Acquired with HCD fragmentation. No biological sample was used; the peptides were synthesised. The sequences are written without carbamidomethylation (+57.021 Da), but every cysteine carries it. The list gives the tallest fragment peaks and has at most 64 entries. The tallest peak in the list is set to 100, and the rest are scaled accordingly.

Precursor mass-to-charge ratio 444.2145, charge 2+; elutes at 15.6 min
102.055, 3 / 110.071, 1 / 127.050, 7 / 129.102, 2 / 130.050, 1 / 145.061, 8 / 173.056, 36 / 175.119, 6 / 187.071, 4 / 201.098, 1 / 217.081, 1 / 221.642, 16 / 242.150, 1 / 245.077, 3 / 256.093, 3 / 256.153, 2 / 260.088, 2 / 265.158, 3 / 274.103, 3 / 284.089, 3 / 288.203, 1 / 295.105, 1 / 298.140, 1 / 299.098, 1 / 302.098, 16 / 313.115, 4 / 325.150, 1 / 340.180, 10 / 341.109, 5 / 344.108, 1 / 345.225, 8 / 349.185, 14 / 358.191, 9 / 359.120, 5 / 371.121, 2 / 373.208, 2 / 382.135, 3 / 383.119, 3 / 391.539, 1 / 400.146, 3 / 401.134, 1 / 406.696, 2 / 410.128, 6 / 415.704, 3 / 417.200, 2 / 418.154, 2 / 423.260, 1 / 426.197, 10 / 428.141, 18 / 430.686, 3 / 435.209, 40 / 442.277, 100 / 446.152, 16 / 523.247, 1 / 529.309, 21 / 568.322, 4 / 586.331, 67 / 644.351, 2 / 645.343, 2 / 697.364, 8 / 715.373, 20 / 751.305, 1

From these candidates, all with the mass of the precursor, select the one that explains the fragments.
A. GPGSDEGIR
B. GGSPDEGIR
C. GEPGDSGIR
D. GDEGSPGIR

Option D. Matched ions (b and y): 4 for A, 4 for B, 5 for C and 15 for D.

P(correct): 0.99
Matched peaks:
  102.055 immonium E
  145.061 a2
  173.056 b2
  175.119 y1
  187.071 EG internal
  217.081 DE-CO internal
  221.642 y4++
  245.077 DE internal
  256.153 y5-H2O++
  265.158 y5++
  274.103 a3
  284.089 b3-H2O
  288.203 y2
  302.098 b3
  341.109 b4-H2O
  345.225 y3
  349.185 y7-H2O++
  358.191 y7++
  359.120 b4
  406.696 y8-H2O++
  415.704 y8++
  418.154 a5
  428.141 b5-H2O
  435.209 parent-H2O++
  442.277 y4
  446.152 b5
  529.309 y5
  568.322 y6-H2O
  586.331 y6
  697.364 y7-H2O
  715.373 y7